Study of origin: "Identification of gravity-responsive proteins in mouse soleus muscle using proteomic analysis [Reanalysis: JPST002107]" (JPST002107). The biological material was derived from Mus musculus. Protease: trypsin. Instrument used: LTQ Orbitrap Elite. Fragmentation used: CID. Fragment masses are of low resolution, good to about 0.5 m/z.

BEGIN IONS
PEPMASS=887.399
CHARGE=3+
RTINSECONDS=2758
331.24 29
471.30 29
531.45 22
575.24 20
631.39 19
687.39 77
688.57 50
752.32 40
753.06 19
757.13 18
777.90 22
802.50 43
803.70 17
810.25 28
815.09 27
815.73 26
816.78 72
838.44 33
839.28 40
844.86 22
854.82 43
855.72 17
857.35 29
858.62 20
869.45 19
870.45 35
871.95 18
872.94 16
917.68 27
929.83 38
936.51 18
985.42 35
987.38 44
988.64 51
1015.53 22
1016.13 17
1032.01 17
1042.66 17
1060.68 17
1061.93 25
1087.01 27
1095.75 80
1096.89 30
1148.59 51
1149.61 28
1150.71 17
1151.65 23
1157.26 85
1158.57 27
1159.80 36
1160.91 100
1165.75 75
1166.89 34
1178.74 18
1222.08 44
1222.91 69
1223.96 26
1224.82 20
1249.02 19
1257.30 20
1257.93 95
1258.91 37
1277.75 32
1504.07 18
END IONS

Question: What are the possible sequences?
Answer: VNKEC[Carbamidomethyl]C[Carbamidomethyl]H[Carbamidomethyl]GDLLEC[Carbamidomethyl]ADDRAELAK [good]

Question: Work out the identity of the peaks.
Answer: 331.24 y3 +LAK, 531.45 y5 +AE, 687.39 y6 +R, 802.50 y7 +D, 917.68 y8 +D, 988.64 y9 +A, 1148.59 y10 +C[Carbamidomethyl], 1277.75 y11 +E, 752.32 y13^2+ +LL, 810.25 y14^2+ +D, 838.44 y15^2+ +G, 1015.53 y17^2+ +C[Carbamidomethyl]H[Carbamidomethyl], 1095.75 y18^2+ +C[Carbamidomethyl], 1159.80 y19^2+ +E, 816.78 y20^3+ +K, 854.82 y21^3+ +N, 471.30 b4, 631.39 b5 +C[Carbamidomethyl], 985.42 b7 +C[Carbamidomethyl]H[Carbamidomethyl], 1042.66 b8 +G, 757.13 b12^2+, 929.83 b15^2+ +C[Carbamidomethyl]AD, 987.38 b16^2+ +D, 1165.75 b19^2+ +RAE, 1222.08 b20^2+ +L, 1257.93 b21^2+ +A, 803.70 y7 M+1, 1149.61 y10 M+1

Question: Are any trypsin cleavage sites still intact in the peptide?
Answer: 2: after K3 and R17.